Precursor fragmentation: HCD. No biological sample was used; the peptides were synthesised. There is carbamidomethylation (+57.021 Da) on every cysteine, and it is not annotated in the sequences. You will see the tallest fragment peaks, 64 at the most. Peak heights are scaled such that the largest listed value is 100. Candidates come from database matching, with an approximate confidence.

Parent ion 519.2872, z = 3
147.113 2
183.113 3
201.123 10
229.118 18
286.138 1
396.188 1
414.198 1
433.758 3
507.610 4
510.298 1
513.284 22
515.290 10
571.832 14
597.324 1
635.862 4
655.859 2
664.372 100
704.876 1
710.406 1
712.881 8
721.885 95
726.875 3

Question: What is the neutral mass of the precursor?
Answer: 1554.840 Da = 3 × (m/z − 1.00728).

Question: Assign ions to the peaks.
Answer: 147.11 -> y1+, 597.32 -> y5+, 710.41 -> y6+, 433.76 -> y7++, 515.29 -> y8++, 571.83 -> y9++, 635.86 -> y10++, 664.37 -> y11++, 721.89 -> y12++, 229.12 -> b2+, 286.14 -> b3+, 414.20 -> b4+, 655.86 -> y11-NH3++, 712.88 -> y12-H2O++, 396.19 -> b4-H2O+, 201.12 -> a2+, 513.28 -> p-H2O+++

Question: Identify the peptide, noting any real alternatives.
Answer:
#1 LDGQLYRLSSYIK: confident

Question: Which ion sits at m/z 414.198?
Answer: m/z 414.198 is labelled b4+, which refers to the first 4 residues (LDGQ), charge 1+.

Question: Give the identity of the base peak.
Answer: Assignment for m/z 664.372: y11++, i.e. the last 11 residues (GQLYRLSSYIK), charge 2+.

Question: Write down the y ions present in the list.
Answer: y1, y5, y6, y7, y8, y9, y10, y11 and y12.